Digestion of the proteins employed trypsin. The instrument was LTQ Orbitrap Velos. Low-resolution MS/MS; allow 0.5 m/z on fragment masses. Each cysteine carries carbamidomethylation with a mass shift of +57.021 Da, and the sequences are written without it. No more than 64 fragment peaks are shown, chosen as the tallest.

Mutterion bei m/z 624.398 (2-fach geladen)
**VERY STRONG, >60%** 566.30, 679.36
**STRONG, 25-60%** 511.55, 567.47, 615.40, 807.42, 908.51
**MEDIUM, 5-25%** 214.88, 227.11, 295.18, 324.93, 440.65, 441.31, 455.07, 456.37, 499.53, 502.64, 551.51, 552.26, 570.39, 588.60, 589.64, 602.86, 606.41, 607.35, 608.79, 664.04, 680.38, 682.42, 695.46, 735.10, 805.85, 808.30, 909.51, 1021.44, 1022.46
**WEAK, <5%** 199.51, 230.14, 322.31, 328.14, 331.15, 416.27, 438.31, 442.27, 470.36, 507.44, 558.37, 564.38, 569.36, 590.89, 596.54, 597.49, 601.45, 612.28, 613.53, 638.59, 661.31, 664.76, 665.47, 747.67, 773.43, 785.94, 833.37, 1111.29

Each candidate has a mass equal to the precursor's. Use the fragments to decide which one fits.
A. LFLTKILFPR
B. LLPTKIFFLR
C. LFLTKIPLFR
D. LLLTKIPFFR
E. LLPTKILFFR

Candidate D. Looking at matched b and y ions, we get 2 for A, 5 for B, 3 for C, 12 for D and 6 for E.

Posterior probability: 99%
Fragment ions:
227.11,b2
441.31,b4
511.55,y8++
552.26,b5-NH3
566.30,y4
567.47,y4 isotope
569.36,b5
615.40,precursor-H2O++
661.31,y5-H2O
665.47,b6-NH3
679.36,y5
680.38,y5 isotope
682.42,b6
807.42,y6
808.30,y6 isotope
908.51,y7
1021.44,y8
1022.46,y8 isotope